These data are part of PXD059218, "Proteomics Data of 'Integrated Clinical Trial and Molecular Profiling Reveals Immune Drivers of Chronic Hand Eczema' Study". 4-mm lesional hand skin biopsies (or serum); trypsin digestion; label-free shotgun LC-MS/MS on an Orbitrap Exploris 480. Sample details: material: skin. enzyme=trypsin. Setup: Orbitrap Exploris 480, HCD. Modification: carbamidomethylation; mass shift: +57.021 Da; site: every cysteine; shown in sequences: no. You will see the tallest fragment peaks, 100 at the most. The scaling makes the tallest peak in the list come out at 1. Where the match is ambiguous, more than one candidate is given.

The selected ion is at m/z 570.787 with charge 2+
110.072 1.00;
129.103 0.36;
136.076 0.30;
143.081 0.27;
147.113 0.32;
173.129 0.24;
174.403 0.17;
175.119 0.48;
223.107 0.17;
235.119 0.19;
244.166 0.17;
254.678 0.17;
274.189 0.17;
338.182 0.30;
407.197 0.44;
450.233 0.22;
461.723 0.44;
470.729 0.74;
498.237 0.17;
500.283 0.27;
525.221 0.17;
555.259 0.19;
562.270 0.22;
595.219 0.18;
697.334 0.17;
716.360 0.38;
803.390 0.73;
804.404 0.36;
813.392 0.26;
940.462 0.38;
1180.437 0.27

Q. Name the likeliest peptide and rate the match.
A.
1. TVHSSEPEVR (99%)

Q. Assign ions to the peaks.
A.
m/z 110.072: H immonium
m/z 173.129: a2
m/z 175.119: y1
m/z 274.189: y2
m/z 338.182: b3
m/z 461.723: y8-H2O²⁺
m/z 470.729: y8²⁺
m/z 500.283: y4
m/z 562.270: parent-NH3²⁺
m/z 716.360: y6
m/z 803.390: y7

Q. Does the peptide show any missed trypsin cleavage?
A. Zero missed sites.

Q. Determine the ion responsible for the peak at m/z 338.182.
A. Ion b3 is the peak at m/z 338.182: the first 3 residues (TVH), charge 1+.

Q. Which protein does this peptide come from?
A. Junctional adhesion molecule A (F11R, Q9Y624), residues 30 to 39.